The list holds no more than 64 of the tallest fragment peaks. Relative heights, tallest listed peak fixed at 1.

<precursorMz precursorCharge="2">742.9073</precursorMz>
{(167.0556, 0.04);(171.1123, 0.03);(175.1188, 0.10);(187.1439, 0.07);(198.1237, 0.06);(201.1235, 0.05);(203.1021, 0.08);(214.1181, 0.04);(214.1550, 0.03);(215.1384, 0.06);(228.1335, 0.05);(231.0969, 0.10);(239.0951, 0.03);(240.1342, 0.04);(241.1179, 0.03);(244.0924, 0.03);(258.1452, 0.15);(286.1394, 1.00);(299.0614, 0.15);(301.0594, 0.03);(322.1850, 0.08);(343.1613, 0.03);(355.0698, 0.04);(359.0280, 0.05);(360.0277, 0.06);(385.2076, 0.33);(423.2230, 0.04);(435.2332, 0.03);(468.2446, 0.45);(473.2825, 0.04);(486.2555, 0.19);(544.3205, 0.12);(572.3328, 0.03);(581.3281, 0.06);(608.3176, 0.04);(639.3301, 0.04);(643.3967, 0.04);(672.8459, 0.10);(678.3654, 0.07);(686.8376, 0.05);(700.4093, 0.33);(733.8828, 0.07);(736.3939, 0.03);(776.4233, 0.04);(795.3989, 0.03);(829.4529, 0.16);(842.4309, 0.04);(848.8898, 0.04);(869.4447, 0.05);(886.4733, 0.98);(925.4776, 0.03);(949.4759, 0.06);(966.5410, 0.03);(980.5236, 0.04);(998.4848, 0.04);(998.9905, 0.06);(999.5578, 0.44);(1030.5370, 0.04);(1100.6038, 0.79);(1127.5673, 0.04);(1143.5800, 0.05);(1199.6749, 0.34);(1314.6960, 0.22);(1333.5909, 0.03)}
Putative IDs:
  [+57.0215]-IDVTLGEGVANALR 75%
  [+57.0215]-IDVTLGEGVANAIR 15%
The sequence fits with Ile and with Leu.
Annotation for the leading candidate: {"175.1188": "y1", "473.2825": "y4", "544.3205": "y5", "700.4093": "y7", "829.4529": "y8", "886.4733": "y9", "999.5578": "y10", "1100.6038": "y11", "1199.6749": "y12", "1314.6960": "y13", "171.1123": "b1", "286.1394": "b2", "385.2076": "b3", "486.2555": "b4", "842.4309": "b8", "869.4447": "y9-NH3", "468.2446": "b4-H2O", "581.3281": "b5-H2O", "258.1452": "a2", "187.1439": "int. TL-CO", "201.1235": "int. VT", "215.1384": "int. TL", "228.1335": "int. GVA", "244.0924": "int. GEG", "343.1613": "int. GEGV"}

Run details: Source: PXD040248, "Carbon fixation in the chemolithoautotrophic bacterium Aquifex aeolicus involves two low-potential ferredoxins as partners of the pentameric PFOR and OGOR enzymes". The sample material stems from Aquifex aeolicus. Experimental condition: strain: VF5; material: cells; medium: SME mineral medium with H2/CO2 and thiosulfate; time: late exponential phase; extract: soluble fraction. Enzyme: trypsin. Peptides were fragmented with HCD and the spectra were recorded on Q Exactive.